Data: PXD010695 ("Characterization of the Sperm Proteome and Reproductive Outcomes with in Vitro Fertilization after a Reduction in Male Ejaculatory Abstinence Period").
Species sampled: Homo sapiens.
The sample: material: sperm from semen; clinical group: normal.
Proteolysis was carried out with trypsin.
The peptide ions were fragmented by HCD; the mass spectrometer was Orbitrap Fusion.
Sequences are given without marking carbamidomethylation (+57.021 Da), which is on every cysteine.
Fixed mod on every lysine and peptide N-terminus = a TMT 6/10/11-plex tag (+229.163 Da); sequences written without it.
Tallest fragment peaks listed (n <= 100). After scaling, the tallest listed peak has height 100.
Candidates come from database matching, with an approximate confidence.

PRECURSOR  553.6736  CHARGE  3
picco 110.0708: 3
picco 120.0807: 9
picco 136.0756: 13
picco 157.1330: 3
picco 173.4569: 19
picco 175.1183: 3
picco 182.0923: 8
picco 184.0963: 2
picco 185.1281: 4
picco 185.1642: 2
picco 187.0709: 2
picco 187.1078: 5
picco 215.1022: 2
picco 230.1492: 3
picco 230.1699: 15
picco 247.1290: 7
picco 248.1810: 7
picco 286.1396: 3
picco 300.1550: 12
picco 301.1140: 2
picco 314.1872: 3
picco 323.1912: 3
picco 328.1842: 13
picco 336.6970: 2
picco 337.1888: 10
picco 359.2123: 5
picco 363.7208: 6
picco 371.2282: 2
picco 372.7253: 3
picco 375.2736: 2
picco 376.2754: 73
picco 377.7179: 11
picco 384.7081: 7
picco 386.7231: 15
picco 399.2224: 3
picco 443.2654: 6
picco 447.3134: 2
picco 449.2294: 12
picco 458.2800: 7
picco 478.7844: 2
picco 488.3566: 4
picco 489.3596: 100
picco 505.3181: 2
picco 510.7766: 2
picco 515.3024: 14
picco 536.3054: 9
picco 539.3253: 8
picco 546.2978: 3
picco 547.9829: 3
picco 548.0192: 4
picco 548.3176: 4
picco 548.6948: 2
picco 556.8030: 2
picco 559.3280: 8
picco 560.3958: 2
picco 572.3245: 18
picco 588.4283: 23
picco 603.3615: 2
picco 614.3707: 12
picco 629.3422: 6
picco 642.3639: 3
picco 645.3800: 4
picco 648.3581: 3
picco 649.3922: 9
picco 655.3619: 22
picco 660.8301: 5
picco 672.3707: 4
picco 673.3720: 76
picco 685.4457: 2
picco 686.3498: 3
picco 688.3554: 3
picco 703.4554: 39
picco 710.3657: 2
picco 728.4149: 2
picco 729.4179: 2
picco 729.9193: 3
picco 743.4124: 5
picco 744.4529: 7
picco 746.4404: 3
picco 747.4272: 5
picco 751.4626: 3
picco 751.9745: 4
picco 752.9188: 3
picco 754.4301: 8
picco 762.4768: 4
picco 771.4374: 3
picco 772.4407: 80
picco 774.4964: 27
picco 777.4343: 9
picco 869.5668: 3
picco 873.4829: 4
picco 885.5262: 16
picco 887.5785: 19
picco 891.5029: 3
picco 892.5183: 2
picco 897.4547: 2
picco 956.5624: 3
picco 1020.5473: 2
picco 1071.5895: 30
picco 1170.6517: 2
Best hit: EVNTVLADVIK
Reliability: high, 99%
PTMs: only the fixed ones | Share of listed intensity explained: 64% | Bonds covered: 10 of 10 | Protein match: VPS35 endosomal protein-sorting factor-like (VPS35L, Q7Z3J2) | Location: 521-531 | Taxon: Homo sapiens | Residues whose order the peaks leave open: none
Labelled peaks:
* 157.1330 = LA-CO internal
* 185.1281 = LA internal
* 187.0709 = AD internal
* 187.1078 = DV-CO internal
* 215.1022 = DV internal
* 230.1699 = intact tag
* 286.1396 = ADV internal
* 300.1550 = LAD internal
* 328.1842 = DVI internal
* 359.2123 = b1
* 376.2754 = y1
* 399.2224 = VLAD internal
* 458.2800 = b2
* 489.3596 = y2
* 572.3245 = b3
* 588.4283 = y3
* 645.3800 = a4
* 655.3619 = b4-H2O
* 673.3720 = b4
* 685.4457 = y4-H2O
* 703.4554 = y4
* 754.4301 = b5-H2O
* 772.4407 = b5
* 774.4964 = y5
* 869.5668 = y6-H2O
* 885.5262 = b6
* 887.5785 = y6
* 956.5624 = b7
* 1071.5895 = b8
* 1170.6517 = b9